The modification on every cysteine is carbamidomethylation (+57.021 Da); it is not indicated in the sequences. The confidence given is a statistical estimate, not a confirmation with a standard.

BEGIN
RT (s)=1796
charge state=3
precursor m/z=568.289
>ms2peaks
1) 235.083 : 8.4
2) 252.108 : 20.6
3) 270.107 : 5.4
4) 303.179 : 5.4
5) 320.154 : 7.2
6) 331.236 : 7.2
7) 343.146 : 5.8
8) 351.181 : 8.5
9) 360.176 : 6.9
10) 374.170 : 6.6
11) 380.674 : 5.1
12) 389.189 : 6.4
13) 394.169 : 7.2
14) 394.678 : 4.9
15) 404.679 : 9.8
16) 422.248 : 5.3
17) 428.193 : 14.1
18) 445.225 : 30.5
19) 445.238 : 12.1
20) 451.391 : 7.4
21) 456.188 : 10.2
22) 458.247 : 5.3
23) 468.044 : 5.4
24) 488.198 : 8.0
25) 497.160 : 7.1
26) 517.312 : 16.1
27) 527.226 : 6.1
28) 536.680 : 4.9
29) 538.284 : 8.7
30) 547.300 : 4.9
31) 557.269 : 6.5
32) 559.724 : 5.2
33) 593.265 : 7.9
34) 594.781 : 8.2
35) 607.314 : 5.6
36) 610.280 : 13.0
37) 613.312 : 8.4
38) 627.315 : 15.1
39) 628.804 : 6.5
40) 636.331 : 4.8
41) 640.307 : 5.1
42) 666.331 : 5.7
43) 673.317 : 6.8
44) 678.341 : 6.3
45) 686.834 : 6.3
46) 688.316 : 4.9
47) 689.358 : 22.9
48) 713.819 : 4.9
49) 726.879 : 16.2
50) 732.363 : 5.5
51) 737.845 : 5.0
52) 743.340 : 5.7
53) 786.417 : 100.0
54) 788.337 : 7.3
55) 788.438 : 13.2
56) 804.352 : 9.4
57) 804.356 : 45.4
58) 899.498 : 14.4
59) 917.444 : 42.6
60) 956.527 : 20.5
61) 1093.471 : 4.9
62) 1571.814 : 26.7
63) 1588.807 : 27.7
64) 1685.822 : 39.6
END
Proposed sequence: NHVVCHGIPGDWALK, 99%
Modifications: only the fixed ones
Formula: C76H115N23O20S
Monoisotopic mass: 1701.8409 Da
Intensity explained: 53%
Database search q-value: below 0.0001
From protein: Methionine aminopeptidase (map, A0A0H3C9X3)
Protein positions: 88-102
Protein's organism: Caulobacter vibrioides
Identified fragments:
y7 786.417
b7 804.356
b8 917.444
y14 1588.807
y6 689.358
b2 252.108
y9 956.527
y4 517.312
y11²⁺ 627.315
y8 899.498
b5 610.280
int. PGDW 456.188
y10-H2O²⁺ 538.284
b3 351.181
b2-NH3 235.083
y3 331.236
b7-NH3²⁺ 394.169
b6²⁺ 374.170
int. PGDWA 527.226
int. PGD 270.107
int. PGDWAL 640.307
y10²⁺ 547.300
b13-NH3²⁺ 713.819

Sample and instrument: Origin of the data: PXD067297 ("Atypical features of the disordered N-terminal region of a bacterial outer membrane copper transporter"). Sample organism: Caulobacter vibrioides NA1000. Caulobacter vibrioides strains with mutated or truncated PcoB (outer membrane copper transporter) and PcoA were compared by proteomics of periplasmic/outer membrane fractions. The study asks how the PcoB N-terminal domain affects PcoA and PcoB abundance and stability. Sample details: strain: NA1000; medium: PYE. Protease for the digest: trypsin. The instrument in this experiment was timsTOF Pro.